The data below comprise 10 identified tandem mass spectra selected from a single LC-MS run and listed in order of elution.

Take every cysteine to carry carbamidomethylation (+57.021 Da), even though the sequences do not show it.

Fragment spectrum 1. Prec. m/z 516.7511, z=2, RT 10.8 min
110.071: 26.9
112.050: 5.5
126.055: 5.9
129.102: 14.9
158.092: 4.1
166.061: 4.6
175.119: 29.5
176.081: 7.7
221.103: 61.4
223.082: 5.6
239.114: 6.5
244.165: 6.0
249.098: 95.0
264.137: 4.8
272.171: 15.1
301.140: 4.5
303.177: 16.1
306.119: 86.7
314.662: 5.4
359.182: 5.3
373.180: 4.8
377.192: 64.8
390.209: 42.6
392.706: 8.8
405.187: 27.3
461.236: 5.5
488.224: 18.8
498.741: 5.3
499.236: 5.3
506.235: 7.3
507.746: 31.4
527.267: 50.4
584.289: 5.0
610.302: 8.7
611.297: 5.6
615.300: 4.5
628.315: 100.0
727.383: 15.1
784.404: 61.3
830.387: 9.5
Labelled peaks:
y1	175.119
y3	303.177
y4	390.209
y5	527.267
y5++	264.137
y6	628.315
y6++	314.662
y7	727.383
y8	784.404
y8++	392.706
y9++	461.236
b2	249.098
b3	306.119
b4	405.187
b5	506.235
y1-NH3	158.092
y4-NH3	373.180
y6-H2O	610.302
b5-H2O	488.224
a2	221.103
a4	377.192
precursor-H2O++	507.746
internal-TH	239.114
immonium H	110.071
Sequences that fit: {"(-17.03)-QHGVTHSGAR": 0.99}
Theoretical neutral mass: 1031.4897 Da
Observed mass: 1031.488 Da

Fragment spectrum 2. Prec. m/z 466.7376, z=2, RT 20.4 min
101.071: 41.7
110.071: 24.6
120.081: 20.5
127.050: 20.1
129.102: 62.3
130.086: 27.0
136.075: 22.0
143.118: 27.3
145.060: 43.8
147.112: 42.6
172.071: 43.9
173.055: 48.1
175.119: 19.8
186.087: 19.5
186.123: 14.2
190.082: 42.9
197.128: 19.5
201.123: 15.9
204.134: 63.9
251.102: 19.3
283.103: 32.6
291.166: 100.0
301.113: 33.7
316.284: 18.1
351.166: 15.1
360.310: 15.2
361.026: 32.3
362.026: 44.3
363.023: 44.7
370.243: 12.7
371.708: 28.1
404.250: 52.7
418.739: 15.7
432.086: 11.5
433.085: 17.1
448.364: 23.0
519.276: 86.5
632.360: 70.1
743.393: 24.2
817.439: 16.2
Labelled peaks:
y1	147.112
y2	204.134
y3	291.166
y4	404.250
y5	519.276
y6	632.360
y8	817.439
b2	173.055
b3	301.113
y1-H2O	129.102
y1-NH3	130.086
y2-H2O	186.123
y7-NH3	743.393
y7-H2O++	371.708
b3-H2O	283.103
a2	145.060
internal-GQ	186.087
internal-LS	201.123
immonium Q	101.071
Sequences that fit: {"N(+0.98)GQLDLSGK": 0.98}
Theoretical neutral mass: 931.4611 Da
Observed mass: 931.461 Da

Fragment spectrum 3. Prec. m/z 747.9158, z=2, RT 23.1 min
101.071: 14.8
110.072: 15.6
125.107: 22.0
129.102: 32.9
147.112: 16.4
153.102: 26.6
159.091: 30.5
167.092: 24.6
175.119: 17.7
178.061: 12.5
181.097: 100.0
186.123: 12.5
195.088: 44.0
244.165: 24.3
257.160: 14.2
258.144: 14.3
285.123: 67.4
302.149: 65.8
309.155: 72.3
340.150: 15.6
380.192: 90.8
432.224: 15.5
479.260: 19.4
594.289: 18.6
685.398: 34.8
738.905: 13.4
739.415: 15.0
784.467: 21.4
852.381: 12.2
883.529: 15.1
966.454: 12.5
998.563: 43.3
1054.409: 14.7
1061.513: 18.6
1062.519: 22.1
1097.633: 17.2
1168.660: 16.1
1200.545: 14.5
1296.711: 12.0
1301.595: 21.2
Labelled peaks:
y1	147.112
y2	244.165
y7	685.398
y8	784.467
y9	883.529
y10	998.563
y11	1097.633
y12	1168.660
y1-H2O	129.102
b2-H2O	181.097
b3-H2O	309.155
b4-H2O	380.192
b5-H2O	479.260
b6-H2O	594.289
precursor-H2O++	738.905
internal-GK	186.123
internal-AGK	257.160
immonium Q	101.071
Sequences that fit: {"(+42.01)-VGQAVDVVGQAGKPK": 0.99}
Theoretical neutral mass: 1493.8202 Da
Observed mass: 1493.817 Da

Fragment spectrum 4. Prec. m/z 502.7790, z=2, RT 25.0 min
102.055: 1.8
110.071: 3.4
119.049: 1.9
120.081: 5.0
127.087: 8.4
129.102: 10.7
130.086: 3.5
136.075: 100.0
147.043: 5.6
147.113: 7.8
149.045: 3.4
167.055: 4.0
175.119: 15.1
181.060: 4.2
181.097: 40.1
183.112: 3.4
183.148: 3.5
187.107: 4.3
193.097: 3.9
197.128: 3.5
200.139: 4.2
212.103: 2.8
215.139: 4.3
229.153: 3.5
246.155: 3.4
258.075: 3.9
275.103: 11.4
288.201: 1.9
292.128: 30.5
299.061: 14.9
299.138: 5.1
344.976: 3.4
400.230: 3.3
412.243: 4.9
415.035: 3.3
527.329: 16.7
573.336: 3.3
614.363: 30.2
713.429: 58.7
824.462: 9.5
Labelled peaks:
y1	175.119
y2	246.155
y5	527.329
y6	614.363
y7	713.429
b2	292.128
y8-NH3	824.462
y8-H2O++	412.243
b2-NH3	275.103
internal-VS	187.107
immonium Y	136.075
Sequences that fit: {"YQVSPLAAR": 0.99}
Theoretical neutral mass: 1003.5451 Da
Observed mass: 1003.543 Da

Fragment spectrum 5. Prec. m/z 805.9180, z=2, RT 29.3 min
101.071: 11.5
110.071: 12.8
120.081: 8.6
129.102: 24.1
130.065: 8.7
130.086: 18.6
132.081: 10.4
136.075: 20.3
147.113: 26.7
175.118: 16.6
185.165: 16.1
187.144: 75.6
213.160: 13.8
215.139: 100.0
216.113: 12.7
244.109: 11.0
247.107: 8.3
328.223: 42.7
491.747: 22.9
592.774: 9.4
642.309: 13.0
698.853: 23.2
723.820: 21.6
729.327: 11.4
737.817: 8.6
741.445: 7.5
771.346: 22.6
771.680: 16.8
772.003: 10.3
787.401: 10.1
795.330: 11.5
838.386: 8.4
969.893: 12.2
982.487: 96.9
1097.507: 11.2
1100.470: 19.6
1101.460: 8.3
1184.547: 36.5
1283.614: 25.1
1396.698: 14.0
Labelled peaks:
y1	175.118
y8	982.487
y8++	491.747
y9	1097.507
y10	1184.547
y10++	592.774
y11	1283.614
y11++	642.309
y12	1396.698
y12++	698.853
b2	215.139
b3	328.223
a2	187.144
internal-IV-CO	185.165
internal-IV	213.160
immonium H	110.071
Sequences that fit: {"TIIVSDPSHCNVLR": 0.90}
Theoretical neutral mass: 1609.8246 Da
Observed mass: 1609.821 Da

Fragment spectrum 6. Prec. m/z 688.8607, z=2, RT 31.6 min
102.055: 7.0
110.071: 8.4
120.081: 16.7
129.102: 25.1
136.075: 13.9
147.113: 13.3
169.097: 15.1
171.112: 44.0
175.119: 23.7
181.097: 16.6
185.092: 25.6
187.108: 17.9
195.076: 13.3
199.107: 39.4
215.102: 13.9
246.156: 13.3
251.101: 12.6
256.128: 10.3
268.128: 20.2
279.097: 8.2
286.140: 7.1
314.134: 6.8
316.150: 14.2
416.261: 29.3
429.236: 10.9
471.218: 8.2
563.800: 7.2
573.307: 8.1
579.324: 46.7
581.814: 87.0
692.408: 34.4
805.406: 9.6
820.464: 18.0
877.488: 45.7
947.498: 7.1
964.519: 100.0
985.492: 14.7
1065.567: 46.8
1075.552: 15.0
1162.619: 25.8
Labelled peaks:
y1	175.119
y2	246.156
y4	416.261
y5	579.324
y6	692.408
y7	820.464
y8	877.488
y9	964.519
y10	1065.567
y11	1162.619
y11++	581.814
b2	215.102
y9-NH3	947.498
a2	187.108
internal-GL	171.112
internal-PT-H2O	181.097
internal-PT	199.107
internal-PTS-H2O	268.128
internal-PTS	286.140
internal-DPT	314.134
internal-PTSGQ	471.218
immonium Y	136.075
Sequences that fit: {"VDPTSGQLYGLAR": 0.99}
Theoretical neutral mass: 1375.7096 Da
Observed mass: 1375.707 Da

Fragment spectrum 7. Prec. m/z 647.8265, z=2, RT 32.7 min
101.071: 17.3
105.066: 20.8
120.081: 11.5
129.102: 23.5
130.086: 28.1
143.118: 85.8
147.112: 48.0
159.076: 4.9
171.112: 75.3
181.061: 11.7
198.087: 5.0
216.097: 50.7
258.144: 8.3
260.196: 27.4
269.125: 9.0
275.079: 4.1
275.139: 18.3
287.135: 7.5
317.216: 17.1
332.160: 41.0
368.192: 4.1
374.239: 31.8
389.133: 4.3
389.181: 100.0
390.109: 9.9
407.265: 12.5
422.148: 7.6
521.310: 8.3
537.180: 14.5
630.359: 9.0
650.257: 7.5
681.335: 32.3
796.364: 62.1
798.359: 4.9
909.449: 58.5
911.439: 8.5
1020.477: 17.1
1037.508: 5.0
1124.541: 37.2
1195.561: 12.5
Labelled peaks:
y1	147.112
y2	260.196
y3	407.265
y4	521.310
y5	681.335
y6	796.364
y7	909.449
y8	1037.508
y9	1124.541
b2	171.112
b3	258.144
y1-H2O	129.102
y1-NH3	130.086
y8-NH3	1020.477
b4-H2O	368.192
a2	143.118
internal-AS	159.076
internal-SQ-H2O	198.087
internal-SQ	216.097
internal-ASQ-H2O	269.125
internal-CN	275.079
internal-ASQ	287.135
internal-DCN	390.109
internal-CNF	422.148
immonium Q	101.071
immonium F	120.081
Sequences that fit: {"VASQLDCNFLK": 0.99}
Theoretical neutral mass: 1293.6387 Da
Observed mass: 1293.638 Da

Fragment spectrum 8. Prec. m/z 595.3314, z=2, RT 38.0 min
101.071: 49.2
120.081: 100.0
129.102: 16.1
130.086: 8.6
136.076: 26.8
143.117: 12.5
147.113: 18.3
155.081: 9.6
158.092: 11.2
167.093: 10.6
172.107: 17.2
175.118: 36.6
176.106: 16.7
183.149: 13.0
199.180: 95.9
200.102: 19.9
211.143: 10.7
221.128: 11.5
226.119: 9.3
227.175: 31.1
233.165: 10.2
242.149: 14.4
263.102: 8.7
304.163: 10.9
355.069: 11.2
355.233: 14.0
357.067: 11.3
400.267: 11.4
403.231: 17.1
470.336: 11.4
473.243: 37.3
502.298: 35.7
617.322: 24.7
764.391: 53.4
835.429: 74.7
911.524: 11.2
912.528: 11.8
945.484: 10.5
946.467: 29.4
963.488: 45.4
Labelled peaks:
y1	175.118
y2	304.163
y3	403.231
y4	502.298
y5	617.322
y6	764.391
y7	835.429
y8	963.488
b2	227.175
b3	355.233
y1-NH3	158.092
y8-H2O	945.484
y8-NH3	946.467
y8-H2O++	473.243
a2	199.180
internal-QA-CO	172.107
internal-QA	200.102
internal-LQ	242.149
internal-FD	263.102
immonium Q	101.071
immonium F	120.081
Sequences that fit: {"LLQAFDVVER": 0.99}
Theoretical neutral mass: 1188.6503 Da
Observed mass: 1188.648 Da

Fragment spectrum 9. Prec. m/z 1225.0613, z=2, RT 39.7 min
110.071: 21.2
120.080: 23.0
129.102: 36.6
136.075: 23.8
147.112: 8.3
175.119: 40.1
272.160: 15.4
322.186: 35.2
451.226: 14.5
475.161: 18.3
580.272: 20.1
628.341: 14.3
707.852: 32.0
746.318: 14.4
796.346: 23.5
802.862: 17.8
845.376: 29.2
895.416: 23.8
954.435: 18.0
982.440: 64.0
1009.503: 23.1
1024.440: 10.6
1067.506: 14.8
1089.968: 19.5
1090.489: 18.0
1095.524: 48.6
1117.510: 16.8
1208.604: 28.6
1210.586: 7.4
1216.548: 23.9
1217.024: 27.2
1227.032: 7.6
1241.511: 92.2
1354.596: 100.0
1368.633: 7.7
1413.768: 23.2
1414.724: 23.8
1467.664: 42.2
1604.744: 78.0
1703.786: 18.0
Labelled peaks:
y1	175.119
y2	322.186
y3	451.226
y4	580.272
y6	796.346
y7	895.416
y8	1024.440
y10	1241.511
y11	1354.596
y12	1467.664
y13	1604.744
y13++	802.862
y14	1703.786
b3	272.160
b7	746.318
b8	845.376
b9	982.440
b10	1095.524
b11	1208.604
precursor-NH3++	1216.548
internal-CGEQ	475.161
immonium H	110.071
immonium F	120.080
Sequences that fit: {"SALCGEQVHILGCEVSEEEFR": 0.99}
Theoretical neutral mass: 2448.1050 Da
Observed mass: 2448.108 Da

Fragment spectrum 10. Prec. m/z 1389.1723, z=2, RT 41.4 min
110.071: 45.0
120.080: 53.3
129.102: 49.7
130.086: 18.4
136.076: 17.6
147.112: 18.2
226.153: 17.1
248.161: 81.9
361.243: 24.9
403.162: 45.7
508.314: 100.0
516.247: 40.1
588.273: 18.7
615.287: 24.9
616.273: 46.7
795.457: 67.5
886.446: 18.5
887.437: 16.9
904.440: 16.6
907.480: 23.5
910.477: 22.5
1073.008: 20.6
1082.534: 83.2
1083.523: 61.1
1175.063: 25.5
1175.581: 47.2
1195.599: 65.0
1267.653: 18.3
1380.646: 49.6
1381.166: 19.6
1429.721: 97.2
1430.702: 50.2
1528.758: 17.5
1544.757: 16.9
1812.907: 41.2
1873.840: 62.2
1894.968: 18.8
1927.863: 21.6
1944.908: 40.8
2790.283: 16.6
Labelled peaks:
y1	147.112
y2	248.161
y3	361.243
y4	508.314
y7	795.457
y8	910.477
y10	1082.534
y11	1195.599
y13	1429.721
y19	1944.908
y21++	1073.008
y23++	1175.063
b10	904.440
y1-H2O	129.102
y1-NH3	130.086
y19-NH3	1927.863
b7-H2O	615.287
b7-NH3	616.273
b10-H2O	886.446
b10-NH3	887.437
precursor-NH3++	1380.646
immonium H	110.071
immonium F	120.080
Sequences that fit: {"GNSGLGFSIAGGTDNPHIGDDSSIFITK": 0.90}
Theoretical neutral mass: 2776.3304 Da
Observed mass: 2776.330 Da

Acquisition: Biological source: Homo sapiens. Sample details: run type: fraction series; strain: MHCC97H; material: cells; health: hepatocellular carcinoma; method: Q Exactive, data-dependent LC-MS/MS. Precursor fragmentation: HCD.